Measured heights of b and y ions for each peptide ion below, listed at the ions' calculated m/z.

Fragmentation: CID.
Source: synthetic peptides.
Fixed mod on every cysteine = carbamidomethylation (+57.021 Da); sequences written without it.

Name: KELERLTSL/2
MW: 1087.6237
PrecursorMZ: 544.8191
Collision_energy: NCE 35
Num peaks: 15
219.1339 10 y2
258.1448 6 b2
320.1816 3 y3
371.2289 4 b3
435.7558 30 b7^2+
479.2718 35 b8^2+
480.7717 1 y8^2+
500.2715 4 b4
589.3668 14 y5
656.3726 7 b5
718.4094 20 y6
769.4567 8 b6
831.4935 80 y7
870.5043 8 b7
960.5360 100 y8

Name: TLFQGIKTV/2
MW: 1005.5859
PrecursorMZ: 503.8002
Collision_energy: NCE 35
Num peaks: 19
215.1390 38 b2
219.1339 31 y2
230.6601 1 y4^2+
259.1708 1 y5^2+
347.2289 52 y3
362.2074 15 b3
394.7369 3 b7^2+
396.7343 55 y7^2+
445.2607 65 b8^2+
453.2764 3 y8^2+
460.3130 7 y4
490.2660 11 b4
517.3344 37 y5
547.2875 4 b5
645.3930 24 y6
660.3715 50 b6
788.4665 32 b7
792.4614 100 y7
889.5142 25 b8

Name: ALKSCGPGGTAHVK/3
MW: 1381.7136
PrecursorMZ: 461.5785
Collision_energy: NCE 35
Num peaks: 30
147.1128 2 y1
157.1153 17 b3^2+
185.1284 9 b2
246.1812 6 y2
278.1661 2 y5^2+
306.6768 5 y6^2+
309.1574 3 b6^2+
313.2234 3 b3
357.6838 5 b7^2+
383.2401 3 y3
383.7140 53 y8^2+
386.1945 7 b8^2+
400.2554 11 b4
412.2247 14 y9^2+
414.7053 3 b9^2+
454.2773 9 y4
492.2400 4 y10^2+
535.7560 24 y11^2+
555.3250 11 y5
560.2861 8 b5
569.2771 13 b12^2+
599.8035 100 y12^2+
612.3464 19 y6
617.3076 28 b6
618.8113 21 b13^2+
656.3455 16 y13^2+
669.3679 25 y7
766.4206 6 y8
771.3818 2 b8
823.4421 1 y9

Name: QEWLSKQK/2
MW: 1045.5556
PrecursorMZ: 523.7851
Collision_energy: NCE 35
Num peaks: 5
258.1085 33 b2
395.2345 33 y6^2+
450.7323 33 b7^2+
490.2984 100 y4
789.4617 100 y6

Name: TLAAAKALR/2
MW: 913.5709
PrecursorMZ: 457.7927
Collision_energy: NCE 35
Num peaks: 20
175.1190 4 y1
215.1390 21 b2
244.1712 1 y4^2+
279.6897 3 y5^2+
286.1761 16 b3
288.2030 3 y2
315.2083 12 y6^2+
350.7269 100 y7^2+
357.2133 10 b4
359.2401 16 y3
370.7369 2 b8^2+
407.2689 14 y8^2+
428.2504 4 b5
487.3351 20 y4
556.3453 2 b6
558.3722 29 y5
627.3824 2 b7
629.4093 32 y6
700.4464 75 y7
740.4665 5 b8

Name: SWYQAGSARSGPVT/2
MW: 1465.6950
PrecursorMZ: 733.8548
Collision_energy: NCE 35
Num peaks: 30
274.1186 11 b2
316.1867 5 y3
373.2082 3 y4
416.2196 2 y9^2+
437.1819 8 b3
451.7382 1 y10^2+
460.2402 7 y5
504.2383 1 b9^2+
515.7675 5 y11^2+
547.7543 4 b10^2+
565.2405 6 b4
576.2651 4 b11^2+
597.2991 31 y12^2+
616.3413 35 y6
624.7914 10 b12^2+
636.2776 22 b5
674.3256 100 b13^2+
687.3784 19 y7
690.3387 12 y13^2+
693.2991 13 b6
774.4105 12 y8
780.3311 5 b7
831.4319 55 y9
851.3682 8 b8
902.4690 31 y10
1007.4694 25 b9
1030.5276 16 y11
1094.5013 8 b10
1151.5228 12 b11
1193.5909 9 y12

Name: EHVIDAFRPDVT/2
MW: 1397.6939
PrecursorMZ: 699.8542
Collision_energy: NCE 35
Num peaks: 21
219.1339 1 y2
267.1088 25 b2
366.1772 53 b3
431.2137 39 y4
479.2613 14 b4
484.7511 2 b8^2+
566.8035 2 y10^2+
587.3148 47 y5
590.7909 28 b10^2+
594.2882 14 b5
635.3329 15 y11^2+
640.3251 93 b11^2+
665.3253 15 b6
734.3832 37 y6
805.4203 46 y7
812.3937 22 b7
920.4472 91 y8
968.4948 48 b8
1033.5312 100 y9
1132.5997 60 y10
1180.5746 1 b10

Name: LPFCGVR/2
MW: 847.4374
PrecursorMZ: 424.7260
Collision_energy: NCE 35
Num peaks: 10
175.1190 1 y1
211.1441 5 b2
319.6576 10 y5^2+
331.2088 5 y3
358.2125 2 b3
368.1840 100 y6^2+
491.2395 9 y4
638.3079 26 y5
674.3331 1 b6
735.3607 12 y6

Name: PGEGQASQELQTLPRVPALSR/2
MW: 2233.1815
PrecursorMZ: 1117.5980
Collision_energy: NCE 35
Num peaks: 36
341.1456 1 b4
469.2041 3 b5
540.2413 4 b6
543.3250 18 y5
627.2733 2 b7
642.3933 8 y6
675.9144 7 y12^2+
740.4357 3 y13^2+
755.3318 4 b8
798.4944 1 y7
804.4650 4 y14^2+
846.4392 1 b16^2+
847.9810 8 y15^2+
883.4996 7 y16^2+
884.3745 9 b9
895.5472 12 y8
930.4841 2 b18^2+
947.5289 4 y17^2+
976.0396 100 y18^2+
987.0262 2 b19^2+
997.4585 5 b10
1008.6313 6 y9
1030.5422 3 b20^2+
1040.5609 10 y19^2+
1069.0717 7 y20^2+
1109.6790 4 y10
1125.5171 5 b11
1226.5648 4 b12
1237.7375 3 y11
1339.6488 6 b13
1350.8217 17 y12
1479.8641 2 y13
1592.8027 9 b15
1691.8711 12 b16
1859.9611 2 b18
1973.0450 3 b19

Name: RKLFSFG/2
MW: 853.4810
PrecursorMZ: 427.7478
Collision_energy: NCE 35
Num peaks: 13
223.1077 72 y2
273.1815 9 b4^2+
285.2033 15 b2
310.1397 14 y3
316.6976 11 b5^2+
390.2318 77 b6^2+
398.2874 38 b3
457.2082 8 y4
545.3558 100 b4
570.2922 4 y5
632.3879 82 b5
698.3872 1 y6
779.4563 1 b6

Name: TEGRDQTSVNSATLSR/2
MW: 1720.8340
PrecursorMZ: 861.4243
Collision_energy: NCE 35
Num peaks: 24
444.2201 3 b4
476.2827 2 y4
487.7305 2 b9^2+
547.3198 2 y5
559.2471 15 b5
634.3519 4 y6
687.3057 2 b6
746.3792 100 y14^2+
748.3948 7 y7
788.3533 3 b7
810.9005 2 y15^2+
847.4632 4 y8
875.3854 1 b8
934.4952 9 y9
974.4537 3 b9
1035.5430 8 y10
1088.4967 3 b10
1163.6014 22 y11
1175.5287 2 b11
1246.5658 3 b12
1278.6284 9 y12
1347.6135 2 b13
1460.6976 2 b14
1547.7296 5 b15

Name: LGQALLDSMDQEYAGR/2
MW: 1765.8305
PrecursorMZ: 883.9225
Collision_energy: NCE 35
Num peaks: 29
299.1714 6 b3
303.1775 10 y3
370.2085 10 b4
466.2408 40 y4
483.2926 19 b5
485.2084 4 y8^2+
595.2834 15 y5
596.3766 16 b6
642.7799 2 y11^2+
699.3219 2 y12^2+
711.4036 19 b7
723.3420 18 y6
734.8405 4 y13^2+
798.4356 16 b8
827.3805 11 y15^2+
838.3690 45 y7
929.4761 8 b9
969.4095 25 y8
1044.5031 11 b10
1056.4415 54 y9
1171.4684 100 y10
1172.5616 27 b11
1284.5525 86 y11
1301.6042 14 b12
1397.6366 18 y12
1464.6675 14 b13
1468.6737 16 y13
1535.7046 16 b14
1592.7261 4 b15

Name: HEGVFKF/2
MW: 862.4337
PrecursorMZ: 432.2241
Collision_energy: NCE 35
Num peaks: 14
166.0863 28 y1
267.1088 29 b2
285.6372 2 b5^2+
294.1812 15 y2
299.1734 1 y5^2+
324.1302 2 b3
349.6847 13 b6^2+
423.1987 99 b4
441.2496 6 y3
540.3181 1 y4
570.2671 100 b5
597.3395 34 y5
698.3621 39 b6
726.3821 16 y6